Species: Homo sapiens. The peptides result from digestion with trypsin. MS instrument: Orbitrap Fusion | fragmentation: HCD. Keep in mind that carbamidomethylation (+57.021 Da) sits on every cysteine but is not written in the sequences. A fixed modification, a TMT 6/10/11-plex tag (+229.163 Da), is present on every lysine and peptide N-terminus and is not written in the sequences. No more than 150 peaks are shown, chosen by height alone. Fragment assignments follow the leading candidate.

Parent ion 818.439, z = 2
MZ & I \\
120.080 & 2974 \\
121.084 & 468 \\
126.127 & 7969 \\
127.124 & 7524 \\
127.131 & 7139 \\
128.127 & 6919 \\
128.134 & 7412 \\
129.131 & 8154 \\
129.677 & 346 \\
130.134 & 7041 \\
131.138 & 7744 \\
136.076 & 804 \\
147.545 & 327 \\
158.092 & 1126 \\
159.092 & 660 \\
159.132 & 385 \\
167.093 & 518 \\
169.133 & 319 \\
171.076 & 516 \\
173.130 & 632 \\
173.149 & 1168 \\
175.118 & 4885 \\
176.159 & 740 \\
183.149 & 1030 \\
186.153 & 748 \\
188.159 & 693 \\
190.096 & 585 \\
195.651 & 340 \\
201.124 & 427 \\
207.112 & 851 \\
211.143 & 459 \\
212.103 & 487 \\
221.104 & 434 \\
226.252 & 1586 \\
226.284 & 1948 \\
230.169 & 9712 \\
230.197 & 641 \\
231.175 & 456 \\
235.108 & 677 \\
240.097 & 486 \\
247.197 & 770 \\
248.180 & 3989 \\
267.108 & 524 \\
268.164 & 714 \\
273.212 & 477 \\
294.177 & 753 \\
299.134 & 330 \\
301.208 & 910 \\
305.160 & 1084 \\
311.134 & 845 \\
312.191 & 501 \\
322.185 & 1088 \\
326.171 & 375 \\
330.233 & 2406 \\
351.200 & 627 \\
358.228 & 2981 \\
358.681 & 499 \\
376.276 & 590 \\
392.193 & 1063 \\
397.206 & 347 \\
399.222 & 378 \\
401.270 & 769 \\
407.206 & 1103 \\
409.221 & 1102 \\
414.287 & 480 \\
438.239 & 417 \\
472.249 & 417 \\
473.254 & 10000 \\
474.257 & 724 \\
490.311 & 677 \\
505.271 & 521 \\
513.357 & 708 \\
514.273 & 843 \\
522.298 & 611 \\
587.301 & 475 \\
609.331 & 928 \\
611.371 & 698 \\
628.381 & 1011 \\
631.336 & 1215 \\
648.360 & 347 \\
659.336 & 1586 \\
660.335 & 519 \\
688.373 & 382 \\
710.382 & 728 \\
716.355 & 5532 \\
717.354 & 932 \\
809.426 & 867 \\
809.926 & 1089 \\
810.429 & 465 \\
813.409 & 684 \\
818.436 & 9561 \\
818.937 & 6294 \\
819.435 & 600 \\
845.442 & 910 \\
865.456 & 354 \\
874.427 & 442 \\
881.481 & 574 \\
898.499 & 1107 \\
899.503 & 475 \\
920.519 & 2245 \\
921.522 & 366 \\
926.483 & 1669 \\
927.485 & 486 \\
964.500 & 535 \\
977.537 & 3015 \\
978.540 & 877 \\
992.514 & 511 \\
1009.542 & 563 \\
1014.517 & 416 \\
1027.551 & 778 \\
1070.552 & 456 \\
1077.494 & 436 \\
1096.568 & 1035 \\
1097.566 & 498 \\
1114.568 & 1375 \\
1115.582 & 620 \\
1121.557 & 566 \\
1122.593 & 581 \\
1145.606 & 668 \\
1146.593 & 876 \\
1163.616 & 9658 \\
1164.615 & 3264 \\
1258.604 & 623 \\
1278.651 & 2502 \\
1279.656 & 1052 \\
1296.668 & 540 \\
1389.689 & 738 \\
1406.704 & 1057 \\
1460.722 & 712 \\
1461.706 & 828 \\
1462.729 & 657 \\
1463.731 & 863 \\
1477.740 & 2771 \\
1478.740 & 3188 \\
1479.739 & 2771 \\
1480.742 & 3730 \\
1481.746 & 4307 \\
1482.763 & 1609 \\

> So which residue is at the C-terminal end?
Arginine, i.e. R.

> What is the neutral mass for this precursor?
Take the m/z, subtract 1.00728, multiply what remains by 2, and you get 1634.863 Da.

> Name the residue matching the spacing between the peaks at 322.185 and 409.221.
Gap of 87.036 observed, consistent with residue mass 87.032 for serine (S).

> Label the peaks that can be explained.
175.118 -> y1 +R; 322.185 -> y2 +F; 409.221 -> y3 +S; 522.298 -> y4 +I; 609.331 -> y5 +S; 710.382 -> y6 +T; 920.519 -> y8 +PI; 977.537 -> y9 +G; 1163.616 -> y10 +W; 1278.651 -> y11 +D; 358.228 -> b1 +Q; 473.254 -> b2 +D; 659.336 -> b3 +W; 716.355 -> b4 +G; 813.409 -> b5 +P; 926.483 -> b6 +I; 1027.551 -> b7 +T; 1114.568 -> b8 +S; 158.092 -> y1-NH3; 305.160 -> y2-NH3; 392.193 -> y3-NH3; 505.271 -> y4-NH3; 1145.606 -> y10-H2O; 1146.593 -> y10-NH3; 1009.542 -> b7-H2O; 1096.568 -> b8-H2O; 1296.668 -> b10-H2O; 330.233 -> a1; 631.336 -> a3; 898.499 -> a6; 809.426 -> p-H2O++; 809.926 -> p-NH3++; 818.436 -> p++; 173.130 -> int(SI-CO); 183.149 -> int(PI-CO); 201.124 -> int(SI); 207.112 -> int(SF-CO); 211.143 -> int(PI); 235.108 -> int(SF); 268.164 -> int(GPI); 312.191 -> int(PIT); 399.222 -> int(PITS); 120.080 -> immonium F; 159.092 -> immonium W; 230.169 -> tag ion; 126.127 -> reporter ion; 127.124 -> reporter ion; 127.131 -> reporter ion; 128.127 -> reporter ion; 128.134 -> reporter ion; 129.131 -> reporter ion; 130.134 -> reporter ion; 131.138 -> reporter ion; 121.084 -> immonium F M+1; 231.175 -> tag ion M+1; 474.257 -> b2 M+1; 660.335 -> b3 M+1; 717.354 -> b4 M+1; 810.429 -> p-NH3++ M+1; 818.937 -> p++ M+1; 819.435 -> p++ M+2; 899.503 -> a6 M+1; 921.522 -> y8 M+1; 927.485 -> b6 M+1; 978.540 -> y9 M+1; 1097.566 -> b8-H2O M+1; 1164.615 -> y10 M+1; 1279.656 -> y11 M+1

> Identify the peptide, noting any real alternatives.
1. QDWGPITSISFR, probability 99%

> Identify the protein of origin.
WD repeat-containing protein 36 (WDR36, Q8NI36), residues 231 to 242.

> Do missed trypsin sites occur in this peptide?
There are none.

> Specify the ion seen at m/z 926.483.
The identity of the m/z 926.483 peak is b6: the first 6 residues (QDWGPI), charge 1+.